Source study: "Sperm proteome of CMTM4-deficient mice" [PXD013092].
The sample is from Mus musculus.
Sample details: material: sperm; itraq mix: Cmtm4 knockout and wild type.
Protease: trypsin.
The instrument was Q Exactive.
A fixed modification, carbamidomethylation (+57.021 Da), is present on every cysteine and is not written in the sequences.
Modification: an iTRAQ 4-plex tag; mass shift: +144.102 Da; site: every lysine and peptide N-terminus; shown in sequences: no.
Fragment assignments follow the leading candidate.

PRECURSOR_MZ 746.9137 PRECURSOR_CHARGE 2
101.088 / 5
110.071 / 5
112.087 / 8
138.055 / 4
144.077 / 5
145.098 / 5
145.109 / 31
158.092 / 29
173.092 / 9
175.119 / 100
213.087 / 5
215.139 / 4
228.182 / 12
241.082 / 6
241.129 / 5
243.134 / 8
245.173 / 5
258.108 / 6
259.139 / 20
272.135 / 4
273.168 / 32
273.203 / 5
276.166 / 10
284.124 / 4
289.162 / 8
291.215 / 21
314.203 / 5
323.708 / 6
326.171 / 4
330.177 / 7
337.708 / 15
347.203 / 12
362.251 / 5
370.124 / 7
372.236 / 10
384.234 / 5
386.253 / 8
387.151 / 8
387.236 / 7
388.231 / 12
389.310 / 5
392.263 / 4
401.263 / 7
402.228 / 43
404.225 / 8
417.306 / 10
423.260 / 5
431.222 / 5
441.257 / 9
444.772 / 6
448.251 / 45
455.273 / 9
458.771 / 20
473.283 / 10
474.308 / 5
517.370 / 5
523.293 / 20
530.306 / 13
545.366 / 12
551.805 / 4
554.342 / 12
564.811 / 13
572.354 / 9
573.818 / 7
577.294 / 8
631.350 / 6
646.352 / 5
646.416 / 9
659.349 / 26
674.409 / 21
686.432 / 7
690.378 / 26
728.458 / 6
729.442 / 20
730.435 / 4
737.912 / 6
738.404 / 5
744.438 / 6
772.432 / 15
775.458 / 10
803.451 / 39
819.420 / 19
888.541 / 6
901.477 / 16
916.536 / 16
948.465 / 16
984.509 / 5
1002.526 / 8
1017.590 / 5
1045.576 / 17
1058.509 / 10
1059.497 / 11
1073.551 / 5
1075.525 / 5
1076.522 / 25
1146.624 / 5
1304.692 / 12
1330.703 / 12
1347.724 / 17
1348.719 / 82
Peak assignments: 175.119 [y1 +R]; 276.166 [y2 +T]; 347.203 [y3 +A]; 448.251 [y4 +T]; 577.294 [y5 +E]; 690.378 [y6 +L]; 819.420 [y7 +E]; 948.465 [y8 +E]; 1076.522 [y9 +Q]; 417.306 [b1 +K]; 545.366 [b2 +Q]; 674.409 [b3 +E]; 803.451 [b4 +E]; 916.536 [b5 +L]; 458.771 [b5++]; 1045.576 [b6 +E]; 523.293 [b6++]; 1146.624 [b7 +T]; 573.818 [b7++]; 158.092 [y1-NH3]; 259.139 [y2-NH3]; 330.177 [y3-NH3]; 431.222 [y4-NH3]; 1058.509 [y9-H2O]; 1059.497 [y9-NH3]; 564.811 [b7-H2O++]; 389.310 [a1]; 517.370 [a2]; 646.416 [a3]; 775.458 [a4]; 888.541 [a5]; 737.912 [parent-H2O++]; 738.404 [parent-NH3++]; 145.098 [int(TA-CO)]; 173.092 [int(TA)]; 215.139 [int(EL-CO)]; 243.134 [int(EL)]; 258.108 [int(QE)]; 387.151 [int(QEE)]; 112.087 [imm R-NH3]; 145.109 [cleaved tag]
Peptide: KQEELETATR (confidence 0.99)
Modifications: only the fixed ones
Mass error: -0.5 ppm
Bond coverage: 9 of 9
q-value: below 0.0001
Protein match: Glycerol-3-phosphate dehydrogenase, mitochondrial (Gpd2, Q64521)
Stretches of unproven order: none